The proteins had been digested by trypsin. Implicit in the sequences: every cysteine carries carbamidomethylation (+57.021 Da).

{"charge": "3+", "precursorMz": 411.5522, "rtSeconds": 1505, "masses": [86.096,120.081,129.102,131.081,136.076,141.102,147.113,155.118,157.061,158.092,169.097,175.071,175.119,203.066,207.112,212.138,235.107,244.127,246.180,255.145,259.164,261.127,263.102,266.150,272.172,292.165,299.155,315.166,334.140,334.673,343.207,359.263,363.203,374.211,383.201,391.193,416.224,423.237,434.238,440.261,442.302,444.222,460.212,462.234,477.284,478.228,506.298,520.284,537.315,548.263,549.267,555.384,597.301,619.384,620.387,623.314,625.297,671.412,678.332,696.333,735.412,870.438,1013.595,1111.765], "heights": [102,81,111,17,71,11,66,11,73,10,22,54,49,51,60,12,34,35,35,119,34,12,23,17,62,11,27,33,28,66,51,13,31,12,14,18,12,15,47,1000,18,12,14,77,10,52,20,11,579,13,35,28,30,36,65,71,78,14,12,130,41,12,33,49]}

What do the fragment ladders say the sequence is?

The neutral mass is 1231.635 Da for the 3+ precursor at m/z 411.5522.

y ladder, read from the C-terminal end, beginning with water plus a proton (19.018):
y1 175.119: +156.101 = R
y2 272.172: +97.053 = P
y3 343.207: +71.035 = A
y4 440.261: +97.054 = P
y5 537.315: +97.054 = P
y ion 870.438: +333.123 = a gap that fits M(+15.99) + W (order open)
MH+ minus the last y ion: 362.20 = an unresolved gap

b-ion series, N-terminus onward, starting at 1.007 (a proton):
b2 235.107: +234.100 = a gap that fits A + Y, or F + S, or H + P (order open)
b3 363.203: +128.096 = K
b4 478.228: +115.025 = D
b5 625.297: +147.069 = F
b6 696.333: +71.036 = A

These singly charged ions give only part of the sequence: (234.100 Da)KDFAPPAPR.

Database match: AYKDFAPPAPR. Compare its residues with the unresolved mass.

234.100: AY, 234.100 by calculation
Whole peptide: calculated 1231.635 Da, measured 1231.635.

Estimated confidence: secure, 99%
Peaks accounted for:
ion	m/z
y1+ +R	175.119
y2+ +P	272.172
y3+ +A	343.207
y4+ +P	440.261
y5+ +P	537.315
y8+ +DFA	870.438
b2+ +AY	235.107
b3+ +K	363.203
b4+ +D	478.228
b5+ +F	625.297
b6+ +A	696.333
y1-NH3+	158.092
y2-NH3+	255.145
y4-NH3+	423.237
y5-NH3+	520.284
b4-H2O+	460.212
b6-H2O+	678.332
a2+	207.112
a5+	597.301
internal AP-CO	141.102
internal AP	169.097
internal KD	244.127
internal DF	263.102
internal APP	266.150
internal YK	292.165
internal DFA	334.140
internal KDFA	462.234
F immonium	120.081
Y immonium	136.076